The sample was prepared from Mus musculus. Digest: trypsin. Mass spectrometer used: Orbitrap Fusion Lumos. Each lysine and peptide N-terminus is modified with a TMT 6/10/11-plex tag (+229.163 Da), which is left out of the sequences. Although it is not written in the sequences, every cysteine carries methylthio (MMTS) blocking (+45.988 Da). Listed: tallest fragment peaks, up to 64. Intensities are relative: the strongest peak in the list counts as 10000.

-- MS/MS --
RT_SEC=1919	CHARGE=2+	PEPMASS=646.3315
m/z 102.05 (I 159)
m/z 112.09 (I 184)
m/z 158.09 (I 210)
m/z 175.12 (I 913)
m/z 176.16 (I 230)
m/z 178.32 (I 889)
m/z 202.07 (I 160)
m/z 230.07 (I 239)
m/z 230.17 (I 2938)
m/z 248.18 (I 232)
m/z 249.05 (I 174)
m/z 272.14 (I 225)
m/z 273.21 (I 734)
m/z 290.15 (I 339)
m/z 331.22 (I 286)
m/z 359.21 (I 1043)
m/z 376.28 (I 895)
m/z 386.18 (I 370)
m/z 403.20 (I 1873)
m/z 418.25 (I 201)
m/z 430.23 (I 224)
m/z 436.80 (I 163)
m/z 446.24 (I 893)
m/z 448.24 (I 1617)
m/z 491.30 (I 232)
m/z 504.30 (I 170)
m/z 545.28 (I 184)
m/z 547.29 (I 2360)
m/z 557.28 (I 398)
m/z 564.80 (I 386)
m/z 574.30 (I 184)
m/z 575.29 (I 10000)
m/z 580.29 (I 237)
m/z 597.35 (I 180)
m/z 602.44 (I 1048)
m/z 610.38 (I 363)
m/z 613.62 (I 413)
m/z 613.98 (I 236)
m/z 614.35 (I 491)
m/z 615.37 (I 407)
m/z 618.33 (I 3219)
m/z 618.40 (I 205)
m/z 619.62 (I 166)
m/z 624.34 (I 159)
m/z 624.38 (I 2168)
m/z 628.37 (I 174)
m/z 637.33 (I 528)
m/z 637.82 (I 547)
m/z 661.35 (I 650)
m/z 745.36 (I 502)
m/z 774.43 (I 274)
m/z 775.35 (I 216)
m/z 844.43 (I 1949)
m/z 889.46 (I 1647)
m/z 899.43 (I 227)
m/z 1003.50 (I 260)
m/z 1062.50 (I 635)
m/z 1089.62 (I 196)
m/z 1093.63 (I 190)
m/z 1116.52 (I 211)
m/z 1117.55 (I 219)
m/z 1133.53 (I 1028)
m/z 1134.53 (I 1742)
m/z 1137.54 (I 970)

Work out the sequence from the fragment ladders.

The neutral mass calculated from the precursor m/z 646.3315 and charge 2+ is 1290.648 Da.

The y ions, taken from the C-terminus, build up from water plus a proton (19.018):
y1 175.12: +156.10 = R
y3 403.20: +228.08 = a mass that would fit M + P, or N + N
y(n) 745.36: +342.16 = a gap of unknown composition
y(n) 844.43: +99.07 = V
Last y ion to whole peptide (MH+): 447.23 = a mass that would fit A + M(+15.99), or M + S, after taking off the terminal +229.16

The b series is read from the N-terminus and starts from a proton (1.007):
b(n) 448.24: +447.23 = a mass that would fit A + M(+15.99), or M + S, after taking off the terminal +229.16
b(n) 661.35: +213.11 = a mass that would fit G + R, or N + V
b(n) 774.43: +113.08 = L/I
b(n) 889.46: +115.03 = D
b(n) 1003.50: +114.04 = N
b(n) 1117.55: +114.05 = N
Delta (MH+ - H2O - last b): 156.10 = R

Across the two ladders, b 661.35 to the complement of y 745.36: 114.05 = N

The steps fix [gap 447.23]VNLDNNR, where a mass stands for residues that they leave open. L = Leu or Ile.

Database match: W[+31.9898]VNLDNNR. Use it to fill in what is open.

447.23 = [+229.1629]-W[+31.9898] (calculated 447.232)
Whole peptide: calculated 1290.652 Da, measured 1290.648.

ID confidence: 0.90
Fragment annotation: imm R-NH3 = 112.09; y(1)-NH3 = 158.09; y(1) = 175.12; whole tag = 230.17; y(2)-NH3 = 272.14; y(3)-NH3 = 386.18; y(3) = 403.20; b(1) = 448.24; p-H2O^2 = 637.33; p-NH3^2 = 637.82; b(3) = 661.35; y(6) = 745.36; b(4) = 774.43; y(7) = 844.43; b(5) = 889.46; b(6) = 1003.50; b(7) = 1117.55